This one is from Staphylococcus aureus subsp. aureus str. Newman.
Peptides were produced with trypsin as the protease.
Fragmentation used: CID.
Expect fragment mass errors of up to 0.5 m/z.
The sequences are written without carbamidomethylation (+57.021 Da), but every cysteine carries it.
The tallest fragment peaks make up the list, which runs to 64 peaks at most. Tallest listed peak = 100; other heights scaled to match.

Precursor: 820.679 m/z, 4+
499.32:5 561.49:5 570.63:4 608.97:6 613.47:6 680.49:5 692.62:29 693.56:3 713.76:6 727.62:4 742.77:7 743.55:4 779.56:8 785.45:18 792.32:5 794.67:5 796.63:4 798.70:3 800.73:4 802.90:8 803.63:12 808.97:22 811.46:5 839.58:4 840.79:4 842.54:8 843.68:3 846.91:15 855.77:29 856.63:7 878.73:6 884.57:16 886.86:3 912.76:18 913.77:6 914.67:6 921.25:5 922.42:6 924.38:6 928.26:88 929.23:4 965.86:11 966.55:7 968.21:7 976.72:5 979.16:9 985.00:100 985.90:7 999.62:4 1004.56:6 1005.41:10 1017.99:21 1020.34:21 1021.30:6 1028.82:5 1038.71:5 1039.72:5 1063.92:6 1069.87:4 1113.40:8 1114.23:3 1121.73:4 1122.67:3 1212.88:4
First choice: DNVGIMILAQSVSQNPNDPHLGHALAVVGNAK - 99%
Molecular formula: C141H231N43O45S
Share of listed intensity explained: 60%
Bond coverage: 14 of 31
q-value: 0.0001
Precursor neutral mass: 3278.687 Da
Explained peaks: 842.54 [y9], 692.62 [y14(2+)], 855.77 [y17(2+)], 912.76 [y18(2+)], 976.72 [y19(2+)], 1020.34 [y20(2+)], 1113.40 [y22(2+)], 785.45 [y23(3+)], 808.97 [y24(3+)], 884.57 [y26(3+)], 928.26 [y27(3+)], 965.86 [y28(3+)], 985.00 [y29(3+)], 1017.99 [y30(3+)], 499.32 [b5], 843.68 [y9 M+1]